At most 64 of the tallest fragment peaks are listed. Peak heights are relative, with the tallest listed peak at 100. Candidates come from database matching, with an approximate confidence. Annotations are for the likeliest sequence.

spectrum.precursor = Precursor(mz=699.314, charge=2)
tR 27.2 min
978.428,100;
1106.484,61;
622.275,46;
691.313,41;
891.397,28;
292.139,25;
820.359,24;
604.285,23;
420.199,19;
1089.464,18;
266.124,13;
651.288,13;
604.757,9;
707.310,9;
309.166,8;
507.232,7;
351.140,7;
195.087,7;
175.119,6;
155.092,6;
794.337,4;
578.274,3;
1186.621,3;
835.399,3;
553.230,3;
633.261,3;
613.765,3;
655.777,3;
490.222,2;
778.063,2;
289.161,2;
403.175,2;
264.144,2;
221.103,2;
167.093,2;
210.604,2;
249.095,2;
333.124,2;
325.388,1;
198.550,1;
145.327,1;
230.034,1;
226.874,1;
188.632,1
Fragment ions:
* 175.12 = y1
* 289.16 = y2
* 604.29 = y5
* 691.31 = y6
* 820.36 = y7
* 1106.48 = y10
* 622.28 = y11^2
* 292.14 = b3
* 420.20 = b4
* 507.23 = b5
* 578.27 = b6
* 707.31 = b7
* 794.34 = b8
* 891.40 = b9
* 978.43 = b10
* 1089.46 = y10-NH3
* 613.77 = y11-NH3^2
* 403.18 = b4-NH3
* 264.14 = a3
* 167.09 = int. GH-CO
* 195.09 = int. GH
* 266.12 = int. HQ
* 333.12 = int. SMN
Proposed peptide: PGHQSAESPSMNR
Reliability: very strong
Matched intensity: 86%; Cleavages seen: 11 of 12; Order not fixed by the main ion series: P1-G2

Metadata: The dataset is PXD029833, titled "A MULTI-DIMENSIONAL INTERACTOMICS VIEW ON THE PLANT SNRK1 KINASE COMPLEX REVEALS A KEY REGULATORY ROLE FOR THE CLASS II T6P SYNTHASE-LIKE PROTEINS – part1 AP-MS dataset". Derived from Arabidopsis thaliana. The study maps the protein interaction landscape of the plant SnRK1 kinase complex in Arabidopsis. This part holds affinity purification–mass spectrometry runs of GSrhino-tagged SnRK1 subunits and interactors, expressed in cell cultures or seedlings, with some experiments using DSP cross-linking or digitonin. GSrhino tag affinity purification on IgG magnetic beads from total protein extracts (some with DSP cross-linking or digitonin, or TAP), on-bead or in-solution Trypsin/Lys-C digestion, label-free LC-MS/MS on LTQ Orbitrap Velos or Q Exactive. The peptides come from proteins digested with trypsin.